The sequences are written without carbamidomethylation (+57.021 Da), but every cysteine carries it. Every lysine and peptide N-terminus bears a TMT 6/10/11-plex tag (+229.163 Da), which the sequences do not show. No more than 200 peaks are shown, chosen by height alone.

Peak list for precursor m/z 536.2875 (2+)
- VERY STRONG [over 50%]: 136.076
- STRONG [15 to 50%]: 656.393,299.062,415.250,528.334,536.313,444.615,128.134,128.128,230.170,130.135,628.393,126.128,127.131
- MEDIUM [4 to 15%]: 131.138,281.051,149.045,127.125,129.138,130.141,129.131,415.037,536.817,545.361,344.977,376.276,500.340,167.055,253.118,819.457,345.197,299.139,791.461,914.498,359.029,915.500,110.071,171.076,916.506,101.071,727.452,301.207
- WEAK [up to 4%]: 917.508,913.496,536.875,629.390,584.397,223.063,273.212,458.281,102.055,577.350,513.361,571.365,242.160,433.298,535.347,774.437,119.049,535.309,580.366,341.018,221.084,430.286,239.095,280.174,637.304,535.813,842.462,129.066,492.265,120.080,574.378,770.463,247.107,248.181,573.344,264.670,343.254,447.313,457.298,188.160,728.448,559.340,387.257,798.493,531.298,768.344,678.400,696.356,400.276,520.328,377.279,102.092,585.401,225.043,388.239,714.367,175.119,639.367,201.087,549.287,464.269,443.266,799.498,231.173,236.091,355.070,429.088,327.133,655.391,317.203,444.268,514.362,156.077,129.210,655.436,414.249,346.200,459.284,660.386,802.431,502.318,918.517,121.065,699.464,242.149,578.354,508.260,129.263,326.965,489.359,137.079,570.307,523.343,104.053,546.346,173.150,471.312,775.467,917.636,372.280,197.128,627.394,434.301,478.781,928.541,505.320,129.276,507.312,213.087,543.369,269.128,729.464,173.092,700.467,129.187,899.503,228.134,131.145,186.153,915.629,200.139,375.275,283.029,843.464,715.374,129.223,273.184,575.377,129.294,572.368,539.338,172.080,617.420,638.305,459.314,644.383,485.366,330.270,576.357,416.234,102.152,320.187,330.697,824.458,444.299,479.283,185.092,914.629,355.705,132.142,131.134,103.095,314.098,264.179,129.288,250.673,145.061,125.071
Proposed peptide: ANLQYYA
Assignment confidence: 90%
Error: +0.5 ppm; Matched intensity: 52%; Cleavages seen: 5 of 6; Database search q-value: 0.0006; Source protein: 26S proteasome regulatory subunit 6A (Psmc3, Q63569); Residues: 433-439; Species: Rattus norvegicus; Measured neutral mass: 1070.560 Da; Stretches of unproven order: Y6-A7
Fragment matches:
y2	253.118
b1	301.207
b2	415.250
b3	528.334
b4	656.393
b5	819.457
b4-NH3	639.367
b5-NH3	802.431
a1	273.212
a2	387.257
a3	500.340
a5	791.461
int(NL-CO)	200.139
int(NL)	228.134
int(LQ)	242.149
int(YY-CO)	299.139
int(YY)	327.133
imm. Q	101.071
imm. Y	136.076
whole tag	230.170
reporter	126.128
reporter	127.125
reporter	127.131
reporter	128.128
reporter	128.134
reporter	129.131
reporter	129.138
reporter	130.135
reporter	130.141
reporter	131.134
reporter	131.138
reporter	131.145
reporter M+1	132.142
imm. Y M+1	137.079
whole tag M+1	231.173

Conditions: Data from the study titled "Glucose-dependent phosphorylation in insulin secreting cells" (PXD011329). The sample under study is from Rattus norvegicus. Conditions of this sample: strain: INS-1E; material: cell lysate; medium: Krebs-Ringer bicarbonate HEPES buffer; multiplexed conditions: high glucose 16.7 mM and low glucose 2.5 mM at 5, 30 and 60 min. The peptides result from digestion with trypsin. The instrument in this experiment was LTQ Orbitrap Elite.